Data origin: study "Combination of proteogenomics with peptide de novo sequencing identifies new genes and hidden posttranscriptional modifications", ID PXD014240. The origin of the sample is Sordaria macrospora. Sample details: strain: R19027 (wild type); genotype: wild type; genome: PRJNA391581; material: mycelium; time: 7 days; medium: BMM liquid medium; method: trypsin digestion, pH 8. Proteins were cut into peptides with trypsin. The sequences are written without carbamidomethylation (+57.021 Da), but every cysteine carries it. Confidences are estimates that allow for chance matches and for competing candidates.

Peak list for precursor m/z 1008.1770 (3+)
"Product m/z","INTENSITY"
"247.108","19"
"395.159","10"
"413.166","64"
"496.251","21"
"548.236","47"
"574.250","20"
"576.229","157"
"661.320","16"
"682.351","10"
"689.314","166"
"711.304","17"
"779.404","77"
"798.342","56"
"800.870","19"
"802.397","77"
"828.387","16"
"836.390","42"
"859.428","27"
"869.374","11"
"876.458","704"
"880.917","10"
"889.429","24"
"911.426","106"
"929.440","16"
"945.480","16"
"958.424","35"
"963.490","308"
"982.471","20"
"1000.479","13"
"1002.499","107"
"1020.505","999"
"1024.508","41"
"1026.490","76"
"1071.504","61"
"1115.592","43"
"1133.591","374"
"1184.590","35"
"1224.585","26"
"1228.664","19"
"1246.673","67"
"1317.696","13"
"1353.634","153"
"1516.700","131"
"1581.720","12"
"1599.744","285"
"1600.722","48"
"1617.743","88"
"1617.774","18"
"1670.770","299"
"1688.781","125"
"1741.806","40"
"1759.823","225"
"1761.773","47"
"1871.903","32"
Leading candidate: QVSDYILSHPTEYTAAILGSPPSVYASR
Probability correct: 90%
Mods: none
Monoisotopic mass: 3021.5084 Da
Intensity explained: 75%
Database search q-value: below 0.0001
From protein: Ubiquitin thioesterase OTU (SMACR_03531, A0A8S9A5C9)
Position in protein: 148-175
Taxon: Sordaria macrospora
Precursor neutral mass: 3021.509 Da
Stretches of unproven order: Q1-A15, S23-V24, Y25-R28
Annotated peaks: 1020.505 y10, 876.458 y8, 1133.591 y11, 963.490 y9, 1759.823 b16-NH3, 689.314 b6-NH3, 576.229 b5-NH3, 1353.634 b12-NH3, 1516.700 b13-NH3, 1688.781 b15-NH3, 1002.499 precursor-NH3+++, 1617.743 b14-NH3, 779.404 y7, 802.397 b7-NH3, 1026.490 b9-NH3, 1246.673 y12, 413.166 b4-NH3, 1115.592 y11-H2O, 1871.903 b17-H2O, 859.428 y8-NH3, 1224.585 b11-NH3, 889.429 b8-NH3, 496.251 y4, 1228.664 y12-H2O, 945.480 b17++, 1317.696 y13, 682.351 y6